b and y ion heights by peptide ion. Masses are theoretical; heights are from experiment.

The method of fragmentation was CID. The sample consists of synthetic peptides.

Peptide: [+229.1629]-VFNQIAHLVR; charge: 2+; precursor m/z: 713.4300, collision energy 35
(274.19,4) "y2"
(329.24,33) "b1"
(387.27,7) "y3"
(475.78,8) "y8++"
(476.31,18) "b2"
(520.30,88) "b7++"
(524.33,21) "y4"
(549.31,2) "y9++"
(576.84,64) "b8++"
(590.35,17) "b3"
(595.37,32) "y5"
(626.37,28) "b9++"
(708.45,3) "y6"
(718.41,27) "b4"
(831.49,40) "b5"
(836.51,17) "y7"
(902.53,75) "b6"
(950.55,35) "y8"
(1039.59,23) "b7"
(1097.62,100) "y9"
(1152.67,18) "b8"
(1251.74,30) "b9"

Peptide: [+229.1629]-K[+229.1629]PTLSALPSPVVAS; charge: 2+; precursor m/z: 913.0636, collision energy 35
(375.22,3) "y4"
(472.28,8) "y5"
(559.31,2) "y6"
(585.39,34) "b7++"
(587.43,13) "b1"
(633.91,3) "b8++"
(656.36,23) "y7"
(677.43,27) "b9++"
(725.96,3) "b10++"
(769.45,9) "y8"
(775.49,78) "b11++"
(785.53,2) "b3"
(825.02,100) "b12++"
(840.48,4) "y9"
(860.54,86) "b13++"
(898.61,4) "b4"
(985.64,3) "b5"
(1040.60,2) "y11"
(1056.68,16) "b6"
(1141.65,3) "y12"
(1169.77,86) "b7"
(1238.70,7) "y13"
(1266.82,1) "b8"
(1353.85,14) "b9"
(1450.90,3) "b10"
(1549.97,2) "b11"

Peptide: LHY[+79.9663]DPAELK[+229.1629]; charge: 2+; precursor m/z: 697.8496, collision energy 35
(251.15,19) "b2"
(345.22,2) "y4++"
(376.28,31) "y1"
(489.36,25) "y2"
(494.18,21) "b3"
(609.21,69) "b4"
(618.40,17) "y3"
(641.31,50) "y8++"
(689.44,50) "y4"
(706.26,2) "b5"
(777.30,9) "b6"
(786.49,100) "y5"
(901.52,29) "y6"
(906.34,16) "b7"
(1019.42,22) "b8"
(1144.55,47) "y7"

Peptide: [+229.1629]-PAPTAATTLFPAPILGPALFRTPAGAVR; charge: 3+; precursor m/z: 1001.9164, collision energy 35
(398.26,18) "b2"
(473.28,2) "y5"
(570.34,6) "y6"
(596.36,6) "b4"
(628.37,4) "y12++"
(656.88,4) "y13++"
(667.40,12) "b5"
(671.38,5) "y7"
(713.42,2) "y14++"
(738.43,11) "b6"
(818.49,9) "y16++"
(827.48,1) "y8"
(839.48,6) "b7"
(854.01,4) "y17++"
(902.53,35) "y18++"
(940.53,11) "b8"
(974.55,12) "y9"
(976.07,15) "y19++"
(1032.61,13) "y20++"
(1053.61,13) "b9"
(1083.13,9) "y21++"
(1087.64,2) "y10"
(1133.66,24) "y22++"
(1167.18,6) "b21++"
(1169.18,27) "y23++"
(1200.68,30) "b10"
(1204.69,18) "y24++"
(1217.71,2) "b22++"
(1255.73,10) "y12"
(1266.23,1) "b23++"
(1297.74,1) "b11"
(1301.75,1) "b24++"
(1303.74,100) "y26++"
(1312.75,4) "y13"
(1330.26,6) "b25++"
(1339.26,11) "y27++"
(1365.78,15) "b26++"
(1368.77,11) "b12"
(1415.32,22) "b27++"
(1425.83,48) "y14"
(1635.97,2) "y16"
(1691.99,1) "b15"
(1804.06,2) "y18"

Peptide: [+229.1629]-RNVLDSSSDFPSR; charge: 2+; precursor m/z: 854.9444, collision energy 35
(359.20,3) "y3"
(386.27,3) "b1"
(506.27,100) "y4"
(602.31,5) "b9++"
(675.85,3) "b10++"
(712.47,3) "b4"
(767.89,2) "b12++"
(795.36,1) "y7"
(827.49,71) "b5"
(882.40,56) "y8"
(997.42,2) "y9"
(1088.59,1) "b8"
(1110.51,1) "y10"
(1203.62,92) "b9"
(1209.57,2) "y11"
(1323.62,5) "y12"
(1350.69,5) "b10"
(1534.77,3) "b12"

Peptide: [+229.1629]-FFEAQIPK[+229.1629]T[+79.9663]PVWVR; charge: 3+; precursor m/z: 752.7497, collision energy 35
(230.64,1) "y3++"
(274.19,3) "y2"
(328.70,1) "y5++"
(377.24,9) "b1"
(460.27,9) "y3"
(524.31,8) "b2"
(559.34,1) "y4"
(597.83,20) "y7++"
(646.36,15) "y8++"
(653.35,19) "b3"
(656.39,100) "y5"
(702.90,5) "y9++"
(710.42,20) "b8++"
(724.39,76) "b4"
(800.93,4) "b9++"
(802.45,7) "y11++"
(837.40,1) "y6"
(852.45,29) "b5"
(866.97,38) "y12++"
(898.99,17) "b11++"
(940.51,6) "y13++"
(965.53,48) "b6"
(992.03,17) "b12++"
(1041.57,12) "b13++"
(1194.66,3) "y7"
(1291.71,3) "y8"